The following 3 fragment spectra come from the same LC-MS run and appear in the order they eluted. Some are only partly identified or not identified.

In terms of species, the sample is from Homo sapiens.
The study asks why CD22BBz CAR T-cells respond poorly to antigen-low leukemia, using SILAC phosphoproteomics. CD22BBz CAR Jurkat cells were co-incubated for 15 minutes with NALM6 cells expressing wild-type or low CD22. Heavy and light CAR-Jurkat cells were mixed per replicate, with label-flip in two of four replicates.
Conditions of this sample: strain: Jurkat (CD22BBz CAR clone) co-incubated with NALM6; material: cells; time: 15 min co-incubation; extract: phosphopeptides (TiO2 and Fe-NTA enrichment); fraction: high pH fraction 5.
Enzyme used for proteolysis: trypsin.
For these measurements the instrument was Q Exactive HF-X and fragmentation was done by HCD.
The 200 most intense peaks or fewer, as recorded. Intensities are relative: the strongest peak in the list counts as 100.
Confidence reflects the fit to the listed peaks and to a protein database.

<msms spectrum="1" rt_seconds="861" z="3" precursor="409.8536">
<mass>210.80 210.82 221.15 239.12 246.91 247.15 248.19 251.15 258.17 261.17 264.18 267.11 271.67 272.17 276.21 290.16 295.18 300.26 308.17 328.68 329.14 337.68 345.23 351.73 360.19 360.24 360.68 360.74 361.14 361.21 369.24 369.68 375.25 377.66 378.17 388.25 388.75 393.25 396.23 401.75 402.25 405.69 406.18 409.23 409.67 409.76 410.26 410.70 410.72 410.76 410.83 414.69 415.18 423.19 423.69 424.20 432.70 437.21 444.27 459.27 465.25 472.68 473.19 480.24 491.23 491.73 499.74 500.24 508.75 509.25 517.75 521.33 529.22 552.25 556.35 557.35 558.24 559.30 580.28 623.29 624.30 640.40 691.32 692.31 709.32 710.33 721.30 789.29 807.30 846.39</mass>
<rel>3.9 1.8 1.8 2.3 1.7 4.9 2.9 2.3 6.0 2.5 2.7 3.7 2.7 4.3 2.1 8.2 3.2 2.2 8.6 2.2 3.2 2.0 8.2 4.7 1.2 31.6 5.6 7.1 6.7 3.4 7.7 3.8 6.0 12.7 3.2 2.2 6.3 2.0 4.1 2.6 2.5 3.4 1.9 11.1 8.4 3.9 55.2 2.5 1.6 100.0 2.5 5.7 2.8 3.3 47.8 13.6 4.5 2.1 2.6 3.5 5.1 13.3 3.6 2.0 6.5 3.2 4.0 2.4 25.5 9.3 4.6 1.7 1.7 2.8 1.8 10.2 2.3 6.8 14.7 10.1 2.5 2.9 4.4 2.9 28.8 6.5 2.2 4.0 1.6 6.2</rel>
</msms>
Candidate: LGIHEDS[Phospho]TNR[Label:13C(6)] (0.98)
Neutral mass: 1226.539 Da; Residues the ladder does not order: L1-G2, E5-S7, N9-R10
Marked peaks:
295.18,y2+
396.23,y3+
807.30,y6+
472.68,y7++
529.22,y8++
465.25,y4-H3PO4+
580.28,y5-H3PO4+
709.32,y6-H3PO4+
789.29,y6-H2O+
846.39,y7-H3PO4+
423.69,y7-H3PO4++
480.24,y8-H3PO4++
508.75,y9-H3PO4++
308.17,int GIH
437.21,int GIHE
424.20,y7-H3PO4++ isotope
473.19,y7++ isotope
509.25,y9-H3PO4++ isotope
710.33,y6-H3PO4+ isotope

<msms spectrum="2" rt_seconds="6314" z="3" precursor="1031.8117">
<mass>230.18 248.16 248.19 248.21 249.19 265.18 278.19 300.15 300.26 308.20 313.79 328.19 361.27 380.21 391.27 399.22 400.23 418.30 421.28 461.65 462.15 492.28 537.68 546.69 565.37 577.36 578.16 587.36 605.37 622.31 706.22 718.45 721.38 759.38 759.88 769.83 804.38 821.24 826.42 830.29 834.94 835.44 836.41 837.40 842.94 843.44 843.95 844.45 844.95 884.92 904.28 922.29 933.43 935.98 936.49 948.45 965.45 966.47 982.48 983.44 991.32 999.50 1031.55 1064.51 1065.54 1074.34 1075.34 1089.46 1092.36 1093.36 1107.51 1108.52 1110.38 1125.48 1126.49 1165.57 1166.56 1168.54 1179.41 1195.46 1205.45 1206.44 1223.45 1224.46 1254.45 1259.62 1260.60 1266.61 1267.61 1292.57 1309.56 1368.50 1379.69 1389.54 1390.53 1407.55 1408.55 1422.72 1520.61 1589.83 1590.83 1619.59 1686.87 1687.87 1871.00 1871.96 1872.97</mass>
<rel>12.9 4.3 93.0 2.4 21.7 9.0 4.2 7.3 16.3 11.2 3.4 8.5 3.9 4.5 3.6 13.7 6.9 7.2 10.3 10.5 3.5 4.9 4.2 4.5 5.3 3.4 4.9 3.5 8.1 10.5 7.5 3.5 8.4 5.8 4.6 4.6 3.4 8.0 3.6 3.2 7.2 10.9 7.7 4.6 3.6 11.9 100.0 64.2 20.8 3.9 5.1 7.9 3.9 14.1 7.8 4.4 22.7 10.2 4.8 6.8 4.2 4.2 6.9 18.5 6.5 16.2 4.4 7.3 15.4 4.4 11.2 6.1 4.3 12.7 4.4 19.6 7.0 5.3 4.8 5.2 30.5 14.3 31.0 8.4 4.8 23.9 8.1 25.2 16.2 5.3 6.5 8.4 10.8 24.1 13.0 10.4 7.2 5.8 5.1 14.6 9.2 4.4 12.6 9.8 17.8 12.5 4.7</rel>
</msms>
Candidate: HS[Phospho]SGEQDTSTLPSPPLLTTVEDVNQDNK[Label:2H(4)] (0.55); HSS[Phospho]GEQDTSTLPSPPLLTTVEDVNQDNK[Label:2H(4)] (0.40)
Neutral mass: 3092.413 Da
Marked peaks for the first candidate:
265.18,y2+
380.21,y3+
622.31,y5+
721.38,y6+
836.41,y7+
965.45,y8+
1064.51,y9+
1165.57,y10+
1266.61,y11+
1379.69,y12+
1589.83,y14+
1686.87,y15+
843.95,y15++
1871.00,y17+
935.98,y17++
578.16,b5+
706.22,b6+
821.24,b7+
922.29,b8+
461.65,b8++
1110.38,b10+
1223.45,b11+
1407.55,b13+
834.94,y15-H2O++
835.44,y15-NH3++
904.28,b8-H2O+
991.32,b9-H2O+
1092.36,b10-H2O+
546.69,b10-H2O++
1125.48,b11-H3PO4+
1205.45,b11-H2O+
1309.56,b13-H3PO4+
1389.54,b13-H2O+
966.47,b19-H3PO4++
1195.46,a11+
308.20,int PPL
399.22,int STLP
421.28,int PPLL
492.28,int PSPPL
605.37,int PSPPLL
400.23,int STLP isotope
462.15,b8++ isotope
844.45,y15++ isotope
844.95,y15++ 2nd isotope
936.49,y17++ isotope
1093.36,b10-H2O+ isotope
1126.49,b11-H3PO4+ isotope
1224.46,b11+ isotope
1267.61,y11+ isotope
1408.55,b13+ isotope
1590.83,y14+ isotope
1687.87,y15+ isotope

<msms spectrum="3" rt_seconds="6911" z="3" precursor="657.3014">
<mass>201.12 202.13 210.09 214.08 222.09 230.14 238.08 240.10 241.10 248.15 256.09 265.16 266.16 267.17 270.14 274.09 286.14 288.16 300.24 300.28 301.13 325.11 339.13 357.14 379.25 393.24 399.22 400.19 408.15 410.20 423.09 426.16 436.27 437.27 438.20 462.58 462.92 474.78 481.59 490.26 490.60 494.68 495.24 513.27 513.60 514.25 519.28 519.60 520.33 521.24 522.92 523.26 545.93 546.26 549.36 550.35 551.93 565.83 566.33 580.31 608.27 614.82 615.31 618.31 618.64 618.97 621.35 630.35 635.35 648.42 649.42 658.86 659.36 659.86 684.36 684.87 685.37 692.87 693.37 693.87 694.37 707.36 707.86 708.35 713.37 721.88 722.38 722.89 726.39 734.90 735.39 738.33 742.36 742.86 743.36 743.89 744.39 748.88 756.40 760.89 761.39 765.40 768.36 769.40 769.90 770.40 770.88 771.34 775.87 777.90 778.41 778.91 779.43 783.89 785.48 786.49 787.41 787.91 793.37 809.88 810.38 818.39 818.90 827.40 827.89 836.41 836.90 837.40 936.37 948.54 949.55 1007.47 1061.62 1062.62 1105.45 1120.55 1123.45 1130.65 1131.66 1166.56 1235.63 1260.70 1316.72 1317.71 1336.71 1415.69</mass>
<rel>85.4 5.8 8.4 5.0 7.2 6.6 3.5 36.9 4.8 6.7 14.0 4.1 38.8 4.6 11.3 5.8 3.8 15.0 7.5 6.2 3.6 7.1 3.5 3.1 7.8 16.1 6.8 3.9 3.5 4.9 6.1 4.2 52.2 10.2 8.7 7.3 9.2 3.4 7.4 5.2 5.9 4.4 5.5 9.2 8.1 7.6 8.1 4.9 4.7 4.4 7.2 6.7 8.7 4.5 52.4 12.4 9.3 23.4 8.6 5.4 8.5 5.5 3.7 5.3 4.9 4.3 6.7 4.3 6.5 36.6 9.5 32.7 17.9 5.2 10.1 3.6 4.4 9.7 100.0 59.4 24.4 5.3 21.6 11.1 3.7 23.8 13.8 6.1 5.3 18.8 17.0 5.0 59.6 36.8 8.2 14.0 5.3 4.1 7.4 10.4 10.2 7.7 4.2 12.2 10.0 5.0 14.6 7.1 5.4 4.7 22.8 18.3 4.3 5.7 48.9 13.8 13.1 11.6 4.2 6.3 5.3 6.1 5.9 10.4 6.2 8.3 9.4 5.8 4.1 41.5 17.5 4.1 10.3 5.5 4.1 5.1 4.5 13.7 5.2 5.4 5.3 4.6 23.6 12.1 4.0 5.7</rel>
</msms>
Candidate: SLSTS[Phospho]GES[Phospho]LYHVLGLDK[Label:2H(4)] (0.95)
Neutral mass: 1968.882 Da; Residues the ladder does not order: S1-L2, T4-S5, G6-E7, D16-K17
Marked peaks:
266.16,y2+
379.25,y3+
436.27,y4+
549.36,y5+
648.42,y6+
785.48,y7+
393.24,y7++
948.54,y8+
474.78,y8++
1061.62,y9+
614.82,y10++
707.86,y12++
201.12,b2+
288.16,b3+
248.15,y2-H2O+
1130.65,y10-H3PO4+
565.83,y10-H3PO4++
630.35,y11-H3PO4++
1316.72,y12-H3PO4+
742.36,y13-H3PO4++
270.14,b3-H2O+
286.14,int GLD
301.13,int YH
399.22,int LGLD
202.13,b2+ isotope
267.17,y2+ isotope
437.27,y4+ isotope
550.35,y5+ isotope
566.33,y10-H3PO4++ isotope
708.35,y12++ isotope
742.86,y13-H3PO4++ isotope
743.36,y13-H3PO4++ 2nd isotope
786.49,y7+ isotope
949.55,y8+ isotope
1062.62,y9+ isotope
1131.66,y10-H3PO4+ isotope